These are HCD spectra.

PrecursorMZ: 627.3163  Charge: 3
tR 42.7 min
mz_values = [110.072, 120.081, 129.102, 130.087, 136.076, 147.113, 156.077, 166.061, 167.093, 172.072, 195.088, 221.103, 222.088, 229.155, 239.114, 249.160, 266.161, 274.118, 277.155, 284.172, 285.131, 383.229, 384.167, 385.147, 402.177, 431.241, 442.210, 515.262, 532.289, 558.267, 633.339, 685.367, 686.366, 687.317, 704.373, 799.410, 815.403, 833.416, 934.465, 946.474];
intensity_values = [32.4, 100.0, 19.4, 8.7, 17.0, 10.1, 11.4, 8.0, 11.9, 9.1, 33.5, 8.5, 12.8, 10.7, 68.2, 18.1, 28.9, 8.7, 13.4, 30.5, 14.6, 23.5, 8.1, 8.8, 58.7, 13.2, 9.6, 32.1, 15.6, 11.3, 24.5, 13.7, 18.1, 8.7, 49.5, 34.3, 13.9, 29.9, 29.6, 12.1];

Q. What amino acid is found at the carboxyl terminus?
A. Lysine, written K.

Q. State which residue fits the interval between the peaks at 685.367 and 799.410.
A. The gap equals 114.043 and corresponds to asparagine (N), which has a residue mass of 114.043.

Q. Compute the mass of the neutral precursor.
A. 1878.927 Da, the result of (m/z minus 1.00728) times 3.

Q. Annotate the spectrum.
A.
147.11: y_1 +K
284.17: y_2 +H
431.24: y_3 +F
532.29: y_4 +T
633.34: y_5 +T
704.37: y_6 +A
833.42: y_7 +E
934.47: y_8 +T
239.11: b_2 +TH
402.18: b_3 +Y
515.26: b_4 +L
685.37: b_6 +LG
799.41: b_7 +N
946.47: b_8 +F
129.10: y_1-H2O
130.09: y_1-NH3
266.16: y_2-H2O
686.37: y_6-H2O
815.40: y_7-H2O
221.10: b_2-H2O
384.17: b_3-H2O
172.07: int(GN)
249.16: int(YL-CO)
277.16: int(YL)
110.07: imm(H)
120.08: imm(F)
136.08: imm(Y)

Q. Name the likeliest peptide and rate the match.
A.
1. THYLLGNFTEATTFHK, probability 0.99